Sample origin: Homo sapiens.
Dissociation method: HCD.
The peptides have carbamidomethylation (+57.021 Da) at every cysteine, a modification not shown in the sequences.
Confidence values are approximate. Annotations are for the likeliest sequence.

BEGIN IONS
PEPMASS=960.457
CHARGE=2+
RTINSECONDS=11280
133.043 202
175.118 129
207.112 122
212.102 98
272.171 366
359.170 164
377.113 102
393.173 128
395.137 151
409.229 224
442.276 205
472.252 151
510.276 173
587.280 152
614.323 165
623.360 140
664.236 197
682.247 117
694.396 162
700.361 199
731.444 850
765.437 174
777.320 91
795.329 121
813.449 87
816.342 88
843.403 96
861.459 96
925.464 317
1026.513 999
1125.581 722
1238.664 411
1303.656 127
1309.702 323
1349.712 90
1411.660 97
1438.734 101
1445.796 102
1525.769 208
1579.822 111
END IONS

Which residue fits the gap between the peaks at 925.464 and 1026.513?
The spacing comes out at 101.049. That corresponds to threonine (T), residue mass 101.048.

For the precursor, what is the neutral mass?
1918.899 Da [(m/z − 1.00728) × 2].

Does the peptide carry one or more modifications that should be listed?
No, none to report.

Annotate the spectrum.
133.043 -> C(cam) immonium; 175.118 -> y1; 207.112 -> a2; 272.171 -> y2; 377.113 -> int(CSE); 395.137 -> b3; 409.229 -> y3; 510.276 -> y4; 623.360 -> y5; 664.236 -> b6-H2O; 682.247 -> b6; 694.396 -> y6; 765.437 -> y7; 777.320 -> b7-H2O; 795.329 -> b7; 843.403 -> y15²⁺; 925.464 -> y8; 1026.513 -> y9; 1125.581 -> y10; 1238.664 -> y11; 1309.702 -> y12; 1438.734 -> y13; 1525.769 -> y14

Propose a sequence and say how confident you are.
1. SFCSEALVTCAALTHPR [secure]